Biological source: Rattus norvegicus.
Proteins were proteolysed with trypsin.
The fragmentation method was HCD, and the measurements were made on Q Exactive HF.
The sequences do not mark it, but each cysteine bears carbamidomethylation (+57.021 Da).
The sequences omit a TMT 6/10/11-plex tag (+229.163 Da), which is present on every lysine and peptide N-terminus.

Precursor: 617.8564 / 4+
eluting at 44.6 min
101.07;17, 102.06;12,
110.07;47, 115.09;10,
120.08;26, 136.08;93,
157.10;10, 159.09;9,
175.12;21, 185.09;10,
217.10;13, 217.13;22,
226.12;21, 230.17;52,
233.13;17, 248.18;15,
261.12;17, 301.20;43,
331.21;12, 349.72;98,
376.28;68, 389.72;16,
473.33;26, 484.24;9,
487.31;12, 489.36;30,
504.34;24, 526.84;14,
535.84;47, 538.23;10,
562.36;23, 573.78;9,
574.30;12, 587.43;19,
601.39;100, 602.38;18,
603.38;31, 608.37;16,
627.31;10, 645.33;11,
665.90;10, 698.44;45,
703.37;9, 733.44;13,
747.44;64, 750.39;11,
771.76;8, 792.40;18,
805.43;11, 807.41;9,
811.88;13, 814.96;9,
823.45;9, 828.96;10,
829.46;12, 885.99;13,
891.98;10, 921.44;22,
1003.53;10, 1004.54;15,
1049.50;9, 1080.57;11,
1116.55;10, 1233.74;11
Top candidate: KPWLSYPYYNPPQK, 0.99
Elemental formula: C112[13C]12H181N22[15N]3O27 | Calculated monoisotopic mass: 2467.3872 Da | Bond coverage: 10 of 13 | Source protein: Prenylcysteine oxidase 1 (Pcyox1, Q99ML5) | Protein positions: 430-443 | Taxon: Rattus norvegicus | Measured neutral mass: 2467.396 Da | Stretches of unproven order: P2-S5
What each peak is: 376.28 y1, 504.34 y2, 601.39 y3, 301.20 y3^2, 698.44 y4, 349.72 y4^2, 587.43 b1, 535.84 b5^2, 1233.74 b6, 665.90 b7^2, 747.44 b8^2, 828.96 b9^2, 885.99 b10^2, 487.31 y2-NH3, 526.84 b5-H2O^2, 608.37 b6-H2O^2, 226.12 internal PQ, 233.13 internal YP-CO, 261.12 internal YP, 538.23 internal PYYN, 101.07 Imm-Q, 136.08 Imm-Y, 159.09 Imm-W, 230.17 tag ion, 829.46 b9^2 M+1